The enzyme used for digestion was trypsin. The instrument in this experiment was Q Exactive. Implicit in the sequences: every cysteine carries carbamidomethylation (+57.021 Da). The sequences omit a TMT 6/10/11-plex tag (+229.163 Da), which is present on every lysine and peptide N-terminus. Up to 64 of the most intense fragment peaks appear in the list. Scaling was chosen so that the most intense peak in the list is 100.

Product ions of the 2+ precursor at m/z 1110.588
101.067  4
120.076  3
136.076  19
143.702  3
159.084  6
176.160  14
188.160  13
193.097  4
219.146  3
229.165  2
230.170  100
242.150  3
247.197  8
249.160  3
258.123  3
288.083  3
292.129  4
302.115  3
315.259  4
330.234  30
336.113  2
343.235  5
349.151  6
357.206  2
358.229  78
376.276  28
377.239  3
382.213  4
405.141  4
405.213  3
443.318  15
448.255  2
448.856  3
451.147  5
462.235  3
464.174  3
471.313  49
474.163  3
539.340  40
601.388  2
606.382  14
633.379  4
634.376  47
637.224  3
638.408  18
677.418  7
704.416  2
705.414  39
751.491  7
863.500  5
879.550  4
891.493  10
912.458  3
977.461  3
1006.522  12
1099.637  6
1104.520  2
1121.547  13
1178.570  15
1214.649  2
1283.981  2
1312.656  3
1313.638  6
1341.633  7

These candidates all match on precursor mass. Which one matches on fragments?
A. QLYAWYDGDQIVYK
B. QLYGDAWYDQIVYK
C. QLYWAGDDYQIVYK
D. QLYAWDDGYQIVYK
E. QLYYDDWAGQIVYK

Option D: QLYAWDDGYQIVYK. Count the b and y ions that match: 11 for A, 9 for B, 11 for C, 15 for D and 10 for E.

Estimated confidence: 99%
Identified fragments: 136.076: Imm-Y, 230.170: intact tag, 242.150: internal QI, 258.123: internal AW, 288.083: internal DDG, 292.129: internal YQ, 302.115: internal WD, 330.234: a1, 349.151: internal GYQ, 358.229: b1, 376.276: y1, 405.213: internal YQI, 443.318: a2, 451.147: internal DDGY, 462.235: internal GYQI, 471.313: b2, 474.163: internal WDDG, 539.340: y2, 606.382: a3, 634.376: b3, 638.408: y3, 677.418: a4, 705.414: b4, 751.491: y4, 863.500: a5, 879.550: y5, 891.493: b5, 1006.522: b6, 1099.637: y7, 1104.520: b7-NH3, 1121.547: b7, 1178.570: b8, 1312.656: y9-NH3, 1313.638: a9, 1341.633: b9